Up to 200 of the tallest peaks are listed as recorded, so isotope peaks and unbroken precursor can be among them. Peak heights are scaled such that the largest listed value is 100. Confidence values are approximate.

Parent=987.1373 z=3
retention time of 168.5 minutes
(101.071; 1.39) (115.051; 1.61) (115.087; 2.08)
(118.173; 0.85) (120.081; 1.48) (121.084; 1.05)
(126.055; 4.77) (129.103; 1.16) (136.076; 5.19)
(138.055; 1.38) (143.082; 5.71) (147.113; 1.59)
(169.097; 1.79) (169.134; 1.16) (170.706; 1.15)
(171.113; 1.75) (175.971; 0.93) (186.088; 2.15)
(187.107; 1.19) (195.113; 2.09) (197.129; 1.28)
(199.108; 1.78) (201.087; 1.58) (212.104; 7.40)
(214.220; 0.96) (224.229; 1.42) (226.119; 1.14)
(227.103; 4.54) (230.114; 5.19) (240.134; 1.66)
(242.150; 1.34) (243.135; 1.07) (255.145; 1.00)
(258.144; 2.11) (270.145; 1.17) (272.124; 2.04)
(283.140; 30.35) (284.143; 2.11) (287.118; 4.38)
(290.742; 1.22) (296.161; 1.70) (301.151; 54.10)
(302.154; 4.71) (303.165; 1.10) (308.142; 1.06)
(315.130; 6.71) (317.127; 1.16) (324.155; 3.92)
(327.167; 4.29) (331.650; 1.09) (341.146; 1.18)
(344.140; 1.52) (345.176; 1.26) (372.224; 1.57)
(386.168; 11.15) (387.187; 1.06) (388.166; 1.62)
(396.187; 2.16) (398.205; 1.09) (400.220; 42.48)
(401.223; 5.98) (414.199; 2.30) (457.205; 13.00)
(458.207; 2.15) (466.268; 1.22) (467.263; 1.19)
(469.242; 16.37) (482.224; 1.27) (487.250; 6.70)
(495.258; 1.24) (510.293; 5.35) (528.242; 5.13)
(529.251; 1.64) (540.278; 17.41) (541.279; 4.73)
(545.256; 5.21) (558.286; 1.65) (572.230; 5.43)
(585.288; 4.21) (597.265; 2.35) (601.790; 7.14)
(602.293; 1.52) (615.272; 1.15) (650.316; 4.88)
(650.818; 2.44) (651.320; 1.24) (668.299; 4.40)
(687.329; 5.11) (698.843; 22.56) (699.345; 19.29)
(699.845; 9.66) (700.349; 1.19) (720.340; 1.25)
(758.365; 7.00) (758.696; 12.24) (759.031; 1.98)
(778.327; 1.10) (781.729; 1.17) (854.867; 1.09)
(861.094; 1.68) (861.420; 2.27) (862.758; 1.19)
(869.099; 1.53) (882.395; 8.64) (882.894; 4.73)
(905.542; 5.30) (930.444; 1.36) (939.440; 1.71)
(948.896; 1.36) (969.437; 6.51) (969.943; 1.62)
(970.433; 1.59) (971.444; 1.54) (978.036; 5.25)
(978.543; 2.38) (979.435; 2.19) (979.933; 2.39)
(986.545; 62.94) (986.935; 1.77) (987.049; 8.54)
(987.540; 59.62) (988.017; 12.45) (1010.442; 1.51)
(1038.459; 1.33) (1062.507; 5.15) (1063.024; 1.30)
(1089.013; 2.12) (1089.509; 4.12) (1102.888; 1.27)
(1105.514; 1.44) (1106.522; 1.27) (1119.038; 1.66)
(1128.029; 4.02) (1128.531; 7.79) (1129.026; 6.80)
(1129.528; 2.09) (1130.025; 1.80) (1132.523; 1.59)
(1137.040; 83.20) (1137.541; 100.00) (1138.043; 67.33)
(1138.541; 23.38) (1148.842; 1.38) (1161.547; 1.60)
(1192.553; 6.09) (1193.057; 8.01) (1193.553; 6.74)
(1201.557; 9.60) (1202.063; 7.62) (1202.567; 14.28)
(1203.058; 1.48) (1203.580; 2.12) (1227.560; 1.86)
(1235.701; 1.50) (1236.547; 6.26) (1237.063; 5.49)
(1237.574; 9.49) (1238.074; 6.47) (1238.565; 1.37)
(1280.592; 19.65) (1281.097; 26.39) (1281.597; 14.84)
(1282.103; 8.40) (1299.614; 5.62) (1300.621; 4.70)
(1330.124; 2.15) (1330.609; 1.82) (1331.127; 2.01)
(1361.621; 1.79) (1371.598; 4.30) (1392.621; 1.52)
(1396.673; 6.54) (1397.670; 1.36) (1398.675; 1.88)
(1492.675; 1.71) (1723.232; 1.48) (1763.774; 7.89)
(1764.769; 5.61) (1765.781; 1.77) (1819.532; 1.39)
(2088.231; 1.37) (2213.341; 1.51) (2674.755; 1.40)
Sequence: [+43.0058]-VSAVSAEPPTTLPGTHPGLSETTNPMGHM (0.90)
Mass error: +1.7 ppm
Matched intensity: 61%
Taxon: Homo sapiens
Precursor neutral mass: 2958.390 Da
Order taken from the database: P8-L12, P13-H16, P17-N24, P25-M26, H28-M29
Ions assigned: 287.118 (y2), 344.140 (y3), 572.230 (y5), 1371.598 (y13), 1763.774 (y17), 882.395 (y17^2+), 1137.040 (y22^2+), 1201.557 (y23^2+), 1280.592 (y25^2+), 1330.124 (y26^2+), 143.082 (b1), 230.114 (b2), 301.151 (b3), 400.220 (b4), 487.250 (b5), 558.286 (b6), 687.329 (b7), 1128.029 (y22-H2O^2+), 1128.531 (y22-NH3^2+), 1192.553 (y23-H2O^2+), 212.104 (b2-H2O), 283.140 (b3-H2O), 469.242 (b5-H2O), 540.278 (b6-H2O), 1299.614 (b26-H2O^2+), 1396.673 (b28-H2O^2+), 115.087 (a1), 372.224 (a4), 169.097 (int(VS-H2O)), 171.113 (int(AV)), 187.107 (int(VS)), 195.113 (int(PP)), 199.108 (int(PT)), 201.087 (int(AE)), 227.103 (int(EP)), 240.134 (int(SAV-H2O)), 258.144 (int(SAV)), 296.161 (int(PPT)), 324.155 (int(EPP)), 345.176 (int(SAVS)), 387.187 (int(VSAE)), 414.199 (int(TTNP)), 510.293 (int(PPTTL)), 585.288 (int(PGLSET)), 284.143 (b3-H2O 13C), 302.154 (b3 13C), 401.223 (b4 13C), 541.279 (b6-H2O 13C), 882.894 (y17^2+ 13C), 1129.026 (y22-NH3^2+ 13C), 1129.528 (y22-NH3^2+ 13C2), 1130.025 (y22-NH3^2+ 13C3), 1137.541 (y22^2+ 13C), 1138.043 (y22^2+ 13C2), 1138.541 (y22^2+ 13C3), 1193.057 (y23-H2O^2+ 13C), 1193.553 (y23-H2O^2+ 13C2), 1202.063 (y23^2+ 13C), 1202.567 (y23^2+ 13C2), 1203.058 (y23^2+ 13C3), 1281.097 (y25^2+ 13C), 1281.597 (y25^2+ 13C2), 1282.103 (y25^2+ 13C3), 1764.769 (y17 13C), 1765.781 (y17 13C2)

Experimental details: Source organism: Homo sapiens. Recorded for this sample: material: cells; strain: 143B.TK- and its rho0 derivative (mixed); method: SILAC labelling, Q Exactive; silac mix: rho0 cells versus parental 143B.TK- cells. Fragmentation method: HCD.